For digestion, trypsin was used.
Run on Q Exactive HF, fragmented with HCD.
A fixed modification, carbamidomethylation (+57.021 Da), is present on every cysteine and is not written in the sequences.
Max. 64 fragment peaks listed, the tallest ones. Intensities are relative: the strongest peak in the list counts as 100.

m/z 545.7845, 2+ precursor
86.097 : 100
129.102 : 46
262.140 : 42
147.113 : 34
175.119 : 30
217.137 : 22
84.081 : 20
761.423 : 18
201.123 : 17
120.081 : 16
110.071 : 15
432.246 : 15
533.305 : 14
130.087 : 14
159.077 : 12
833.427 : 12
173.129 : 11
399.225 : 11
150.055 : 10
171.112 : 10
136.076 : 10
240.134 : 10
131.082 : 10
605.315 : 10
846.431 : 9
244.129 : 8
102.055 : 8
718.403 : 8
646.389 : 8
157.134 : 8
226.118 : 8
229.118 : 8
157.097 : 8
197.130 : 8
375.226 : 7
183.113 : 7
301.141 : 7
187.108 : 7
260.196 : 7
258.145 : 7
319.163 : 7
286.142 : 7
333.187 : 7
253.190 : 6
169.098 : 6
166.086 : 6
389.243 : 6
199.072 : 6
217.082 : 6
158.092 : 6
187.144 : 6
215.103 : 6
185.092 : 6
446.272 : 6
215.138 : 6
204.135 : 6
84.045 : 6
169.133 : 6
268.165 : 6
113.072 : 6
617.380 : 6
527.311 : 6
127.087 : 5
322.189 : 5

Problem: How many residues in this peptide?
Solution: Length: 10 residues.

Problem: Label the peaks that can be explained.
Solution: y1 +K = 147.113; y3 +LE = 389.243; y5 +SE = 605.315; y6 +I = 718.403; y7 +D = 833.427; b2 +GT = 159.077; b3 +V = 258.145; y1-H2O = 129.102; y1-NH3 = 130.087; b3-H2O = 240.134; a2 = 131.082; E-H2O immonium = 84.045; K-NH3 immonium = 84.081; L/I immonium = 86.097; E immonium = 102.055

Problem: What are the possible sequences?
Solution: GTVDISELEK [99%]

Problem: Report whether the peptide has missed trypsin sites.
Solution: No missed sites.

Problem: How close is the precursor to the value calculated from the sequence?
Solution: The calculated value is m/z 545.7850, and the resulting error is -0.8 ppm.

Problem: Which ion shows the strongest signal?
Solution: Ion L/I immonium is the peak at m/z 86.097: the immonium ion of leucine or isoleucine.